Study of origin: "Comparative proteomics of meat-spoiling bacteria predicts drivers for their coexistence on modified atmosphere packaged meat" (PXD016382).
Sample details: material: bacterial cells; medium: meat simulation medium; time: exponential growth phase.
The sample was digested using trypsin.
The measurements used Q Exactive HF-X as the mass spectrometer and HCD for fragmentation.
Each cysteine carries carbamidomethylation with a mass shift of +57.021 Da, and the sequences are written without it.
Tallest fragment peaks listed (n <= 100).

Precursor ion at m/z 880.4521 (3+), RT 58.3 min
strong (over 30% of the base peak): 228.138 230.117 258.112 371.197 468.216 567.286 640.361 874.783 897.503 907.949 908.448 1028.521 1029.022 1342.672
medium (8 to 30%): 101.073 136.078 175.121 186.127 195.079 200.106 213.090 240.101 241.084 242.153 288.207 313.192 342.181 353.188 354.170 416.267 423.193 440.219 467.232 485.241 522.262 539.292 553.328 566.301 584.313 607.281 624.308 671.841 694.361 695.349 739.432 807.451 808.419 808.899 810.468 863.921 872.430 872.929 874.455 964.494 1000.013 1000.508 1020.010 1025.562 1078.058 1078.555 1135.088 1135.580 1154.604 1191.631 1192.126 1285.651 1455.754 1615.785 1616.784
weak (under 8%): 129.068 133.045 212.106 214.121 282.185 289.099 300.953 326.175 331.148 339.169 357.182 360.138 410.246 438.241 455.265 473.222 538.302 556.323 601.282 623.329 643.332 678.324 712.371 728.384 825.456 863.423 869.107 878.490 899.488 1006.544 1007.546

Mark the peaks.
175.121 is y1 +R, 288.207 is y2 +L, 416.267 is y3 +Q, 553.328 is y4 +H, 640.361 is y5 +S, 739.432 is y6 +V, 810.468 is y7 +A, 897.503 is y8 +S, 1025.562 is y9 +Q, 1154.604 is y10 +E, 1285.651 is y11 +M, 643.332 is y11^2, 1342.672 is y12 +G, 671.841 is y12^2, 1455.754 is y13 +L, 728.384 is y13^2, 1615.785 is y14 +C, 872.430 is y15^2 +Q, 907.949 is y16^2 +A, 964.494 is y17^2 +I, 1000.013 is y18^2 +A, 1028.521 is y19^2 +G, 1078.058 is y20^2 +V, 1135.088 is y21^2 +N, 1191.631 is y22^2 +L, 258.112 is b2 +QE, 371.197 is b3 +L, 485.241 is b4 +N, 584.313 is b5 +V, 712.371 is b7 +GA, 825.456 is b8 +I, 623.329 is y5-17, 1007.546 is y9-18, 863.423 is y15-18^2, 863.921 is y15-17^2, 1020.010 is y19-17^2, 240.101 is b2-18, 241.084 is b2-17, 353.188 is b3-18, 354.170 is b3-17, 467.232 is b4-18, 468.216 is b4-17, 566.301 is b5-18, 567.286 is b5-17, 624.308 is b6-17, 694.361 is b7-18, 695.349 is b7-17, 807.451 is b8-18, 878.490 is b9-18, 1006.544 is b10-18, 101.073 is a1, 230.117 is a2, 874.455 is prec-18^3, 874.783 is prec-17^3, 129.068 is internal GA, 186.127 is internal NV-28, 200.106 is internal AQ, 214.121 is internal NV, 228.138 is internal LN, 242.153 is internal QL, 289.099 is internal QC, 313.192 is internal IAQ, 331.148 is internal CLG, 339.169 is internal ELN-18, 342.181 is internal NVGA, 357.182 is internal ELN, 360.138 is internal AQC, 473.222 is internal IAQC, 133.045 is Imm-C(cam), 872.929 is y15^2+i, 908.448 is y16^2+i, 1000.508 is y18^2+i, 1029.022 is y19^2+i, 1078.555 is y20^2+i, 1135.580 is y21^2+i, 1192.126 is y22^2+i, 1616.784 is y14+i

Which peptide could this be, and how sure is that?
QELNVGAIAQCLGMEQSAVSHQLR
How sure: 0.99
Runners-up: n/a

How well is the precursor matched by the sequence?
Calculation gives m/z 880.4391, hence an error of +14.7 ppm.

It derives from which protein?
Metalloregulator ArsR/SmtB family transcription factor (MX635_08135, A0AAW8R9L3, Carnobacterium divergens), residues 38 to 61 (shared; other genes: 1).

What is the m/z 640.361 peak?
The ion y5 accounts for m/z 640.361: the last 5 residues (SHQLR), charge 1+.

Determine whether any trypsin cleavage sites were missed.
No.